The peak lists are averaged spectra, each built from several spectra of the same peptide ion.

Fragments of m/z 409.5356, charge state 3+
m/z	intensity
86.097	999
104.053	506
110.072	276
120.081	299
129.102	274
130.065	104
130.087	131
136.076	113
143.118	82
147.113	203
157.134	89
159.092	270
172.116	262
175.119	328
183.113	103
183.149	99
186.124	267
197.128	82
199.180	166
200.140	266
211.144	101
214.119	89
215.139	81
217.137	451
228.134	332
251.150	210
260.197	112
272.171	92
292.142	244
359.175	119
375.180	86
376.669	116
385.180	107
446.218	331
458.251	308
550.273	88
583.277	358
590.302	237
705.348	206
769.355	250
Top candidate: MLNVWHACPR
Estimated probability: 0.99
Modifications: none | Calculated mass: 1225.5849 Da | Share of listed intensity explained: 62% | Stretches of unproven order: M1-N3
Ion assignments: 86.097 = immonium L/I, 104.053 = immonium M, 217.137 = a2, 583.277 = y5, 228.134 = int(LN), 446.218 = y4, 175.119 = y1, 110.072 = immonium H, 159.092 = immonium W, 186.124 = int(NV-CO), 200.140 = int(LN-CO), 769.355 = y6, 292.142 = y5²⁺, 359.175 = b3, 376.669 = y6-NH3²⁺, 385.180 = y6²⁺, 272.171 = y2, 214.119 = int(NV), 375.180 = y3

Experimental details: The biological material was derived from Escherichia coli. Fragmentation was done with HCD.